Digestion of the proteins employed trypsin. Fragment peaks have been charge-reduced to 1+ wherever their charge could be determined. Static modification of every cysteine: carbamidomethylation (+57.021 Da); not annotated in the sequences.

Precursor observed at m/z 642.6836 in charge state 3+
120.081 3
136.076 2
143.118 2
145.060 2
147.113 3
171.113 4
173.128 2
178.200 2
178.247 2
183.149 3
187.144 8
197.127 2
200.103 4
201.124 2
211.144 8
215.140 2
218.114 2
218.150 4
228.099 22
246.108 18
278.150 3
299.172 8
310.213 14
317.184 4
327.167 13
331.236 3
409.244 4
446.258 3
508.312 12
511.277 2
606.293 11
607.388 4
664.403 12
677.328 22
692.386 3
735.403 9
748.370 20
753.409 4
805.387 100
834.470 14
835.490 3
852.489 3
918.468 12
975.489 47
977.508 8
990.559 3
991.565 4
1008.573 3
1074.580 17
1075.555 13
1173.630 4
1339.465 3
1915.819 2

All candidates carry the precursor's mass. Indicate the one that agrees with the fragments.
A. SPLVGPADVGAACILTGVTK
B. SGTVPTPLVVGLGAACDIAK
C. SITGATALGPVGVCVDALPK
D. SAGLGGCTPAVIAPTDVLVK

B
Matches among the b and y ions: 2 for A, 18 for B, 2 for C and 1 for D.

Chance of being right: 99%
Peak labels:
143.118  internal-GL-CO
145.060  b2
147.113  y1
171.113  internal-GL
183.149  internal-PL-CO
197.127  internal-VP
200.103  internal-GAA
201.124  y2-NH3
211.144  internal-PL
218.114  a3
218.150  y2
228.099  b3-H2O
246.108  b3
299.172  internal-GLGA
310.213  internal-PLV
327.167  b4-H2O
331.236  y3
409.244  internal-PTPL
446.258  y4
508.312  internal-PTPLV
606.293  y5
677.328  y6
692.386  y14²⁺
735.403  b8-H2O
748.370  y7
753.409  b8
805.387  y8
834.470  b9-H2O
852.489  b9
918.468  y9
975.489  y10
990.559  b11-H2O
991.565  b11-H2O 13C
1008.573  b11
1074.580  y11
1173.630  y12